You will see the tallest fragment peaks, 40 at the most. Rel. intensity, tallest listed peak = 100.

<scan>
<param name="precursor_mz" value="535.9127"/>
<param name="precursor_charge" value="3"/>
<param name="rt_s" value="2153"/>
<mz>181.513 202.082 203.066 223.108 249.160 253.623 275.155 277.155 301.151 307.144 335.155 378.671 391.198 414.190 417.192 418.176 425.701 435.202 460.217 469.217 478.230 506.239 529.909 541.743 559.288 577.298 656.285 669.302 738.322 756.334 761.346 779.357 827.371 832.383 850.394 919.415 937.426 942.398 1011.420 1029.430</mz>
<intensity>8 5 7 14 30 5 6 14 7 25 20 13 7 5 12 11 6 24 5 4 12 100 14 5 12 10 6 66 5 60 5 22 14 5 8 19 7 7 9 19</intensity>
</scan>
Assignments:
ion	m/z
y2	307.144
y3	435.202
y4	506.239
y4++	253.623
y5	669.302
y5++	335.155
y6	756.334
y6++	378.671
y7	827.371
y7++	414.190
y8	942.398
y9	1029.430
b2	277.155
b3	391.198
b4	478.230
b5	577.298
b7	779.357
b8	850.394
b9	937.426
y3-H2O	417.192
y3-NH3	418.176
y6-H2O	738.322
y9-H2O	1011.420
y12-H2O++	656.285
b4-H2O	460.217
b5-H2O	559.288
b7-H2O	761.346
b8-H2O	832.383
b9-H2O	919.415
a2	249.160
p-H2O+++	529.909
NS internal	202.082
SD internal	203.066
NSV internal	301.151
Peptide matches:
  LYNSVSDASYAQC[+57.0215]K, probability 99%
Modified residues: carbamidomethylation on C13
Chemical formula: C68H104N18O25S
Precursor mass error: +1.4 ppm
Share of listed intensity explained: 93%
Protein match: Dynein-1-beta heavy chain, flagellar inner arm I1 complex (DHC10, Q9MBF8)
Taxon: Chlamydomonas reinhardtii
Observed mass: 1604.716 Da
Order not shown by the fragments: L1-Y2, C13-K14

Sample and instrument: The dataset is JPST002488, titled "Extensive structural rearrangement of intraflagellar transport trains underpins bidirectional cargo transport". Organism: Chlamydomonas reinhardtii. Conditions of this sample: strain: CC-4422 (dhc1b-3, mt+); genotype: dhc1b-3 temperature-sensitive dynein-2 heavy chain mutant; material: cilia; treatment: 34 °C for 10 hours, in situ DSSO cross-linking; medium: Tris-acetate-phosphate (TAP); extract: DSSO cross-linked peptides, size exclusion chromatography fraction; fraction: SEC B12. The digesting enzyme was trypsin. Source instrument: Orbitrap Eclipse.